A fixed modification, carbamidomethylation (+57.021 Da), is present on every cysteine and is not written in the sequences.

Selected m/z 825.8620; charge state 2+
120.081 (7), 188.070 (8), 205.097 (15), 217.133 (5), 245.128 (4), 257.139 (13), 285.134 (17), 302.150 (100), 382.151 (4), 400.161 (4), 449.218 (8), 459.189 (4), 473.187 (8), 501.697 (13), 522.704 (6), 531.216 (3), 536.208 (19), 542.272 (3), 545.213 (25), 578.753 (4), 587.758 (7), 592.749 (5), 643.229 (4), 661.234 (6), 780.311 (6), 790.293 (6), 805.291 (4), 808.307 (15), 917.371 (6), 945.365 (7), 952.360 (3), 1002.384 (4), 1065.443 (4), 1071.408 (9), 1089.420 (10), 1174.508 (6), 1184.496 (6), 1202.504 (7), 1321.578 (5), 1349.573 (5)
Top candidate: HFDCTFHGSIFPW (confidence 0.99)
PTMs: only the fixed ones
Calculated monoisotopic mass: 1649.7085 Da
Intensity explained: 88%
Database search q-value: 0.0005
Precursor neutral mass: 1649.709 Da
Termini: one end was not made by the enzyme
Residues the ladder does not order: H1-F2, C4-T5
Ions assigned:
- imm. F, 120.081
- y1, 205.097
- int. FP-CO, 217.133
- int. FP, 245.128
- a2, 257.139
- b2, 285.134
- y2, 302.150
- b3-H2O, 382.151
- b3, 400.161
- y3, 449.218
- b7++, 473.187
- b8++, 501.697
- b9-H2O++, 536.208
- b9++, 545.213
- b10-H2O++, 592.749
- b5-H2O, 643.229
- b5, 661.234
- a6, 780.311
- b6-H2O, 790.293
- b6, 808.307
- a7, 917.371
- b7, 945.365
- b8, 1002.384
- b9-H2O, 1071.408
- b9, 1089.420
- a10, 1174.508
- b10-H2O, 1184.496
- b10, 1202.504
- a11, 1321.578
- b11, 1349.573

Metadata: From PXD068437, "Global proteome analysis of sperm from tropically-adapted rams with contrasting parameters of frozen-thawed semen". This sample is of Ovis aries origin. Label-free shotgun proteomics of sperm from tropically adapted hair rams classified as high or low semen freezability based on the loss of post-thaw motility. Each ram contributed two pooled sperm samples, from odd- and even-numbered collection days, each run in technical duplicate. The aim was to find proteins linked to sperm cryotolerance. The sample: strain: hair sheep. Cleavage enzyme: trypsin. Data acquired on Q Exactive Plus.